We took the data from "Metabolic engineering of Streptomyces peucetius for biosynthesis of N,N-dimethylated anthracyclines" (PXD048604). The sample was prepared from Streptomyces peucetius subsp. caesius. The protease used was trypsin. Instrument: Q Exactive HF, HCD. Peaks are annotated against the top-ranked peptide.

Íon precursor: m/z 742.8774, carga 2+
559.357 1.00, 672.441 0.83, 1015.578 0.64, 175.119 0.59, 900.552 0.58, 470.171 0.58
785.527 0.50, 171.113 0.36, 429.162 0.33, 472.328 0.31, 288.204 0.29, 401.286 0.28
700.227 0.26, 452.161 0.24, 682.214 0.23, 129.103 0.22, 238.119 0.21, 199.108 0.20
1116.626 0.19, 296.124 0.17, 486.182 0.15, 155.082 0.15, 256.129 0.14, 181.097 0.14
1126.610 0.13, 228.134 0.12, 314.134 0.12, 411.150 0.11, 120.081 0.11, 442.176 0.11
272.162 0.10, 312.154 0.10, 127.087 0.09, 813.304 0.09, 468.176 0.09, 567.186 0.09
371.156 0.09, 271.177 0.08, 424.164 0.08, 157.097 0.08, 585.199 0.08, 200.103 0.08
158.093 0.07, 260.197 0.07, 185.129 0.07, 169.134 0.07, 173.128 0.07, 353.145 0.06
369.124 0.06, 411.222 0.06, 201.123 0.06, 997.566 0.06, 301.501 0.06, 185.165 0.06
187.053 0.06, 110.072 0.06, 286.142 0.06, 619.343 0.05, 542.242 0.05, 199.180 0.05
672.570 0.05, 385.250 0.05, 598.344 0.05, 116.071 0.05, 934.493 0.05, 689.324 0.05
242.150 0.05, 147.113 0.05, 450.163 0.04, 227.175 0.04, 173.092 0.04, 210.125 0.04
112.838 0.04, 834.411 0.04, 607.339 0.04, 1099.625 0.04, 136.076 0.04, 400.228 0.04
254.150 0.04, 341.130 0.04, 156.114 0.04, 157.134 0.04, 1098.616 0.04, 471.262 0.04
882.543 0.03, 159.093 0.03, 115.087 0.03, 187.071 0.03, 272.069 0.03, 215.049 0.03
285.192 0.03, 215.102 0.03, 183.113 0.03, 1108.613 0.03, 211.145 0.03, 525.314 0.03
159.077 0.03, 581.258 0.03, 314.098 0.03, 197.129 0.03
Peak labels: [(127.087, "internal-GP-CO"), (155.082, "internal-GP"), (157.134, "internal-AL-CO"), (158.093, "y1-NH3"), (159.077, "internal-SA"), (171.113, "internal-PT-CO"), (173.128, "internal-LS-CO"), (175.119, "y1"), (181.097, "internal-PT-H2O"), (183.113, "internal-LS-H2O"), (185.129, "internal-AL"), (187.053, "a2"), (199.108, "internal-PT"), (199.180, "internal-LL-CO"), (201.123, "internal-LS"), (215.049, "b2"), (227.175, "internal-LL"), (238.119, "internal-GPT-H2O"), (254.150, "internal-LSA-H2O"), (256.129, "internal-GPT"), (271.177, "y2-NH3"), (272.069, "b3"), (272.162, "internal-LSA"), (288.204, "y2"), (296.124, "internal-PTD-H2O"), (314.134, "internal-PTD"), (341.130, "a4"), (369.124, "b4"), (371.156, "internal-GPTD"), (401.286, "y3"), (429.162, "internal-PTDD"), (442.176, "a5"), (452.161, "b5-H2O"), (470.171, "b5"), (472.328, "y4"), (542.242, "internal-PTDDL"), (559.357, "y5"), (567.186, "b6-H2O"), (585.199, "b6"), (598.344, "y11-H2O^2"), (607.339, "y11^2"), (672.441, "y6"), (682.214, "b7-H2O"), (700.227, "b7"), (785.527, "y7"), (813.304, "b8"), (882.543, "y8-H2O"), (900.552, "y8"), (997.566, "y9-H2O"), (1015.578, "y9"), (1098.616, "y10-H2O"), (1099.625, "y10-H2O+i"), (1116.626, "y10")]
Top candidate: C(+39.99)AGPTDDLLSALIR (0.75) / something unlisted (0.25)
Neutral mass: 1483.740 Da